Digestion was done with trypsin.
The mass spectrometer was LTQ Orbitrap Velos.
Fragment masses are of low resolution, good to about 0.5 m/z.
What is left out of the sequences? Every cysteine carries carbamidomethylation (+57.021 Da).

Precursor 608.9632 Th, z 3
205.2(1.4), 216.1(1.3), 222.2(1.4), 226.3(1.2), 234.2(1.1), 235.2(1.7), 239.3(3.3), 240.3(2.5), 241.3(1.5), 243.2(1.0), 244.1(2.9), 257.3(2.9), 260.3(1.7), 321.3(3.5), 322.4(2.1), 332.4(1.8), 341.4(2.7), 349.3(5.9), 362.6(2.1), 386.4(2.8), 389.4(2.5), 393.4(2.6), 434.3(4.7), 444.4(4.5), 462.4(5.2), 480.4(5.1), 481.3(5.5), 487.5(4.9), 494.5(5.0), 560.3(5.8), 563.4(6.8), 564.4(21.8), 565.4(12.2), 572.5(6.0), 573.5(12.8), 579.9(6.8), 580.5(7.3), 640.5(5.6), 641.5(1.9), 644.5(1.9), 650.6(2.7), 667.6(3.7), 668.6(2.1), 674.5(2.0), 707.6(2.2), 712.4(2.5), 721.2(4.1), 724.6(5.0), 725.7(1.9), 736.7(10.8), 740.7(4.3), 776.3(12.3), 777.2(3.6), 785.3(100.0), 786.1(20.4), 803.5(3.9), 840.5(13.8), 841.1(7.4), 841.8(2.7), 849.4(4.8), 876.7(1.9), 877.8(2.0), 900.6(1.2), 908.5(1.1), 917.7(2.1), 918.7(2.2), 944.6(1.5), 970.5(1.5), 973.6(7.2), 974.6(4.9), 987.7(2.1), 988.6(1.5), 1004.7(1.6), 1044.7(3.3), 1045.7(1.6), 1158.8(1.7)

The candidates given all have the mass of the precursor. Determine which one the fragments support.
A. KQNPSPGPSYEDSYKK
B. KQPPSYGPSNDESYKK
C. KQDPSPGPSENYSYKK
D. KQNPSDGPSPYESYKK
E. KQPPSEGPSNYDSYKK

The peptide is KQPPSEGPSNYDSYKK (E). Per candidate, the matched b and y ions number 7 for A, 9 for B, 6 for C, 6 for D and 18 for E.

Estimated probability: 0.99
Fragment matches: {"640.5": "y5", "579.9": "y10²⁺", "736.7": "y13²⁺", "785.3": "y14²⁺", "908.5": "b9", "641.5": "y5+i"}